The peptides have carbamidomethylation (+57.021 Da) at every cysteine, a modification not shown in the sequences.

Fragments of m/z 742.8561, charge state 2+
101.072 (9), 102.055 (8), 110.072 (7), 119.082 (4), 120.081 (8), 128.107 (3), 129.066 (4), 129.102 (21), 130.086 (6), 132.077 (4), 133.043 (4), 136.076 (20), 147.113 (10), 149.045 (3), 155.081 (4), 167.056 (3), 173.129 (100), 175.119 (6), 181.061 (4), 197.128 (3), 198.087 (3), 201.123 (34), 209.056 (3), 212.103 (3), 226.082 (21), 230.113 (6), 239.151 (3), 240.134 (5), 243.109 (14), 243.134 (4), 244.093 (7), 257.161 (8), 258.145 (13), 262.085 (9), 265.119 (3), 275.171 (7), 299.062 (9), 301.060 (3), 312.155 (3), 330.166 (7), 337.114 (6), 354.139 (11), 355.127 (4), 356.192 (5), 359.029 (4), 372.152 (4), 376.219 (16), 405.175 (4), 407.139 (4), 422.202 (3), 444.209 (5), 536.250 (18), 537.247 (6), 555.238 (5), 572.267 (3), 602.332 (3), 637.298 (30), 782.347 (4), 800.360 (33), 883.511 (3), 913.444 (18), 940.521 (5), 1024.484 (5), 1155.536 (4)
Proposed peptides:
1) SLENQLYTCTQK (0.99)
PTMs: only the fixed ones
Elemental formula: C62H101N17O23S
Precursor mass error: -0.0 ppm
Intensity explained: 80%
Bond coverage: 10 of 11
Protein's organism: Homo sapiens
Order taken from the database: S1-L2
Interpreted peaks:
101.072 9 immonium Q
102.055 8 immonium E
110.072 7 ?
119.082 4 ?
120.081 8 ?
128.107 3 ?
129.066 4 ?
129.102 21 y1-H2O
130.086 6 y1-NH3
132.077 4 ?
133.043 4 immonium C(cam)
136.076 20 immonium Y
147.113 10 y1
149.045 3 ?
155.081 4 ?
167.056 3 ?
173.129 100 a2
175.119 6 ?
181.061 4 ?
197.128 3 ?
198.087 3 ?
201.123 34 b2
209.056 3 ?
212.103 3 int. TQ-H2O
226.082 21 int. EN-H2O
230.113 6 int. TQ
239.151 3 ?
240.134 5 ?
243.109 14 int. NQ
243.134 4 int. LE
244.093 7 int. EN
257.161 8 y2-H2O
258.145 13 y2-NH3
262.085 9 int. TC
265.119 3 int. YT
275.171 7 y2
299.062 9 ?
301.060 3 ?
312.155 3 b3-H2O
330.166 7 b3
337.114 6 ?
354.139 11 int. ENQ-H2O
355.127 4 ?
356.192 5 int. NQL
359.029 4 ?
372.152 4 int. ENQ
376.219 16 y3
405.175 4 ?
407.139 4 ?
422.202 3 ?
444.209 5 b4
536.250 18 y4
537.247 6 ?
555.238 5 b5-NH3
572.267 3 b5
602.332 3 ?
637.298 30 y5
782.347 4 y6-H2O
800.360 33 y6
883.511 3 ?
913.444 18 y7
940.521 5 ?
1024.484 5 y8-NH3
1155.536 4 y9

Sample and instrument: Organism(s): Homo sapiens. Sample details: material: peripheral blood mononuclear cells; treatment: inflammatory stimulation plus dexamethasone; extract: nuclear proteins; method: Q Exactive LC-MS/MS. Enzyme: trypsin. The experiment used HCD for fragmentation.